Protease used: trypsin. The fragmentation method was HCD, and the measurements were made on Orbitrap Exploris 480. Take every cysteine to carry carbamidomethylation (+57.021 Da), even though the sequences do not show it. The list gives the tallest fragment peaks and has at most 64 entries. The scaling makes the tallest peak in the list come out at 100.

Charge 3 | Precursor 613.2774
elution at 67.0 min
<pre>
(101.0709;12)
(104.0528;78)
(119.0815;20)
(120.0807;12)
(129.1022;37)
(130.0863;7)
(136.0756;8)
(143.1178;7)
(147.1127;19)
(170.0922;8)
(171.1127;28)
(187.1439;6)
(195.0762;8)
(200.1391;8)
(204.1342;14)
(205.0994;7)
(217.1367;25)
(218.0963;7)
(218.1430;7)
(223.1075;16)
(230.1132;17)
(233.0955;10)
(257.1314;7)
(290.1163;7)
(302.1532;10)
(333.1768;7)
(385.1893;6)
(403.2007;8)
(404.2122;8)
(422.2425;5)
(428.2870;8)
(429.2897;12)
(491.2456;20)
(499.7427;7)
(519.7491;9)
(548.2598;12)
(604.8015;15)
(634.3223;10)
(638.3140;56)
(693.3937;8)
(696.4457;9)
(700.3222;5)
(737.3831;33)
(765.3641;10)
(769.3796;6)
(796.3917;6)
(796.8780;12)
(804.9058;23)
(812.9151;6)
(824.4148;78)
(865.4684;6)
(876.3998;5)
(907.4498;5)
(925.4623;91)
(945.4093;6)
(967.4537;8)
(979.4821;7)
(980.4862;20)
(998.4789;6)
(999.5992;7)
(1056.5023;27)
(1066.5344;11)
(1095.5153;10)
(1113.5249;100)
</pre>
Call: NMLRDEADQMDCVLK (prob. 90%)
Mods: only the fixed ones
Explained intensity: 19%
Bond coverage: 5 of 14
Measured neutral mass: 1836.810 Da
Residues the ladder does not order: N1-M2, L3-D8, D11-L14
Peak identities: 101.07 Imm-Q; 104.05 Imm-M; 129.10 y1-18; 130.09 y1-17; 147.11 y1; 218.10 a2; 634.32 y5; 765.36 y6; 796.88 y13^2+; 876.40 y7-17; 945.41 b8
Likely co-fragmented peptide: IGMTSVFSAEGK, 2+, precursor 613.81. Ions: 171.11 b2; 204.13 y2; 302.15 b3; 333.18 y3; 403.20 b4; 404.21 y4; 491.25 y5; 638.31 y6; 737.38 y7; 824.41 y8; 925.46 y9; 1056.50 y10; 1113.52 y11